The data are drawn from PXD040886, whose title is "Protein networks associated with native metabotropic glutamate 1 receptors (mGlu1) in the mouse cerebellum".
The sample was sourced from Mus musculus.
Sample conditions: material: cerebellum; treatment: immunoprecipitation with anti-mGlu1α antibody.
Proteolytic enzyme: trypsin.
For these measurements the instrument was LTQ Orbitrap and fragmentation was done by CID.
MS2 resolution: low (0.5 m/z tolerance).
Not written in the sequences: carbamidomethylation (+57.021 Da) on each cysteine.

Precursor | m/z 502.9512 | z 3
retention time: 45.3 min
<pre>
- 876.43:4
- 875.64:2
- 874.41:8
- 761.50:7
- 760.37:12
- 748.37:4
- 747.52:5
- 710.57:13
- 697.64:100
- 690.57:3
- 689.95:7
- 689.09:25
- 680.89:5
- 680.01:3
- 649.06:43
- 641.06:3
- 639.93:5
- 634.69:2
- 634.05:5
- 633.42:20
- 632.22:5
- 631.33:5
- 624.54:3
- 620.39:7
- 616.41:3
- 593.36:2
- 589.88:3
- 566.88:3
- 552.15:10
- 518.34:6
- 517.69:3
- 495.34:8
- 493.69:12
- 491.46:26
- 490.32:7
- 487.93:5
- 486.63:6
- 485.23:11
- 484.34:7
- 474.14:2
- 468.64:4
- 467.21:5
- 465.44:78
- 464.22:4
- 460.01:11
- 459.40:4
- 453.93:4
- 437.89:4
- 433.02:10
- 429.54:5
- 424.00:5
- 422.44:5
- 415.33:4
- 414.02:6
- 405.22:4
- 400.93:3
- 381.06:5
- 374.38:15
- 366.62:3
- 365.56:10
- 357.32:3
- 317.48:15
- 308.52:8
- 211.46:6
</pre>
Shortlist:
1) LPGHLLENPNFKK: almost certain
Modifications: none
Elemental formula: C70H111N19O18
Precursor error: -2.4 ppm
Explained intensity: 55%
Protein: Metabotropic glutamate receptor 1 (Grm1, P97772)
Protein positions: 380-392
Species: Mus musculus
Neutral mass: 1505.832 Da
Interpreted peaks: 633.42 y5, 317.48 y5++, 747.52 y6, 374.38 y6++, 876.43 y7, 495.34 y8++, 552.15 y9++, 620.39 y10++, 649.06 y11++, 433.02 y11+++, 697.64 y12++, 465.44 y12+++, 631.33 b6, 760.37 b7, 874.41 b8, 761.50 b7 M+1